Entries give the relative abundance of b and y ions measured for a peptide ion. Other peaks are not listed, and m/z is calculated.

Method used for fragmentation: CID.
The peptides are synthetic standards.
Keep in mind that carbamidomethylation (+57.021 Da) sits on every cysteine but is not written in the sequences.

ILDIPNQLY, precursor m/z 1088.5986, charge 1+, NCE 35
342.202, 1 (b3)
423.224, 1 (y3)
455.286, 1 (b4)
634.320, 100 (y5)
666.382, 1 (b6)
747.404, 8 (y6)
794.441, 17 (b7)
862.430, 4 (y7)
907.525, 35 (b8)

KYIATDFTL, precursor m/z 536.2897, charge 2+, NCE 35
233.150, 38 (y2)
292.166, 6 (b2)
346.684, 1 (b6++)
380.218, 8 (y3)
405.250, 55 (b3)
420.219, 4 (b7++)
470.742, 100 (b8++)
476.287, 43 (b4)
495.245, 41 (y4)
577.334, 73 (b5)
596.293, 29 (y5)
667.330, 47 (y6)
692.361, 14 (b6)
780.414, 10 (y7)
839.430, 67 (b7)
940.477, 82 (b8)
943.477, 1 (y8)

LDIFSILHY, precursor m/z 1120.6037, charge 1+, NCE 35
319.140, 4 (y2)
342.202, 2 (b3)
432.224, 15 (y3)
489.271, 3 (b4)
545.308, 4 (y4)
576.303, 8 (b5)
632.340, 6 (y5)
689.387, 16 (b6)
779.409, 29 (y6)
802.471, 11 (b7)
939.530, 100 (b8)